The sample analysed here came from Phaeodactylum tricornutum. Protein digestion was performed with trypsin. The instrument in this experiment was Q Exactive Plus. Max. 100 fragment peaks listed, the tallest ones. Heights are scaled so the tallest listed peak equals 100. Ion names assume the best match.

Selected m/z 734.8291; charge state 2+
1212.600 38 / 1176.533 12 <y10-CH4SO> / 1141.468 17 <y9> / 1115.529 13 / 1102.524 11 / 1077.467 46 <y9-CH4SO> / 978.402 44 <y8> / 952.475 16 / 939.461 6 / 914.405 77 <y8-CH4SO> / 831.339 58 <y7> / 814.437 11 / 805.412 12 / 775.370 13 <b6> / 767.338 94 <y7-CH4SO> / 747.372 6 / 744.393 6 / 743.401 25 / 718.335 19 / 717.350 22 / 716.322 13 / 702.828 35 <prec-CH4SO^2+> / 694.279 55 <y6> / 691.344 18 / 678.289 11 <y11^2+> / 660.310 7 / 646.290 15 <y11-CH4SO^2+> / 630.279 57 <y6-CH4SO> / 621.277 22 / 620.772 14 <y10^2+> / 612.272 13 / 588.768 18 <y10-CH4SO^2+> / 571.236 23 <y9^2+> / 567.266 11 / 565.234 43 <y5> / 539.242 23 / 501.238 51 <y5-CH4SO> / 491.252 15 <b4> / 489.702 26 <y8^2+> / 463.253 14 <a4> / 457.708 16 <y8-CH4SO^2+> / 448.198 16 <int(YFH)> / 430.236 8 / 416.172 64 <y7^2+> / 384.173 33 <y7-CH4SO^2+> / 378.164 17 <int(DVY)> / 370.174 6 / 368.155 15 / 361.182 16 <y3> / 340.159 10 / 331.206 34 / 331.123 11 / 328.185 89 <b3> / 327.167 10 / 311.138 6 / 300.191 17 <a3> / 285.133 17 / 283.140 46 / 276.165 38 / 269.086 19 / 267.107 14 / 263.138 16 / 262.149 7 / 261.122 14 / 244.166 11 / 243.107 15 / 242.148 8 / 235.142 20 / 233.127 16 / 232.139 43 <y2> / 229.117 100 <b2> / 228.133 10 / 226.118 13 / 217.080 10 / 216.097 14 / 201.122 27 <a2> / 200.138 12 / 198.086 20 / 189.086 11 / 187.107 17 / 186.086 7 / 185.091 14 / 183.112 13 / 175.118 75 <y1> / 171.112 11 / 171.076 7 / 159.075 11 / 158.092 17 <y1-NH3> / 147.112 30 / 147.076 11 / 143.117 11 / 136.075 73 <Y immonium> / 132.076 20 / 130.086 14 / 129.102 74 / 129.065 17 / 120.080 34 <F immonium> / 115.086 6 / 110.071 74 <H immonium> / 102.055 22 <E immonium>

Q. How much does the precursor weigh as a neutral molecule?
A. The expression (m/z − 1.00728) × 2 evaluates to 1467.644 Da.

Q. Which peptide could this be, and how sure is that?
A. IDVYFHEGM[Oxidation]EGR
How sure: 99%

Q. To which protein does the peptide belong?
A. Tubulin beta chain (PTTT1_LOCUS7008, A0A8J9X3H8), residues 25 to 36 (shared; other genes: 1).

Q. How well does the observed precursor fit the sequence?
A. The m/z should be 734.8299 in theory, so the error is -1.1 ppm.

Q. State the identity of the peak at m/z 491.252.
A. Assignment for m/z 491.252: b4, i.e. the first 4 residues (IDVY), charge 1+.